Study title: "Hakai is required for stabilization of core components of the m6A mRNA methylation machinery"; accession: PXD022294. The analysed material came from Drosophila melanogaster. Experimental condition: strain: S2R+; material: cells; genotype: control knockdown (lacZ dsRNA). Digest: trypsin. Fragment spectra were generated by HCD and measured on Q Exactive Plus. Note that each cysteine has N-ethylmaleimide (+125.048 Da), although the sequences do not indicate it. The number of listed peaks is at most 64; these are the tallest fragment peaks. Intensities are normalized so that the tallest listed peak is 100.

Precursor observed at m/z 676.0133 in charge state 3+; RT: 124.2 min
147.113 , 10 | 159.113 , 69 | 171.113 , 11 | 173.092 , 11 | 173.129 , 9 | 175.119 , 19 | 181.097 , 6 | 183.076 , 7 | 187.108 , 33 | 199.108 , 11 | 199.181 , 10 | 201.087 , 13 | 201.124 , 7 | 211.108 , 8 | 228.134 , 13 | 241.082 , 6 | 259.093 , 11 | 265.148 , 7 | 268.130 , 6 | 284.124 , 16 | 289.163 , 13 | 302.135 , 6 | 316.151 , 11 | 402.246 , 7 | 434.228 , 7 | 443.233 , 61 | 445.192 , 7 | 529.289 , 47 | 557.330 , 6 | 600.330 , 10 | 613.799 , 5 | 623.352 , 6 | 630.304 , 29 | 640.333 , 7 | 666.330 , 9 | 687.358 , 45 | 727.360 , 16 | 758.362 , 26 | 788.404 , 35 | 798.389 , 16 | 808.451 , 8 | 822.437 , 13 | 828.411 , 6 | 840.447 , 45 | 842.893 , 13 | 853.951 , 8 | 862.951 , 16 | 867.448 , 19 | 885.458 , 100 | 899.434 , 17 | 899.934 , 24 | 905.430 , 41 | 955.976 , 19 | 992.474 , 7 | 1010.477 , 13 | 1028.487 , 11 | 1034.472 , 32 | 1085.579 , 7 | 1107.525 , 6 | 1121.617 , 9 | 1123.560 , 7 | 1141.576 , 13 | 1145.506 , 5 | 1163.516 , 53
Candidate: EATPGEKEVSLPTSAPAWR, probability 99%
Monoisotopic mass: 2025.0167 Da | Cleavages seen: 10 of 18 | Source protein: Ubiquitin conjugation factor E4 B (Ube4B, Q9VK44) | Protein's organism: Drosophila melanogaster | Precursor neutral mass: 2025.018 Da
Fragment assignments: 175.119: y1, 529.289: y4, 265.148: y4^2, 600.330: y5, 687.358: y6, 788.404: y7, 885.458: y8, 443.233: y8^2, 1085.579: y10, 862.951: y16^2, 201.087: b2, 302.135: b3, 1028.487: b10, 1141.576: b11, 867.448: y8-H2O, 434.228: y8-H2O^2, 853.951: y16-H2O^2, 183.076: b2-H2O, 284.124: b3-H2O, 1010.477: b10-H2O, 1123.560: b11-H2O, 173.092: a2, 159.113: int. VS-CO, 171.113: int. TP-CO, 173.129: int. SL-CO, 181.097: int. TP-H2O, 187.108: int. VS, 199.108: int. TP, 201.124: int. SL, 316.151: int. EVS, 640.333: int. PGEKEV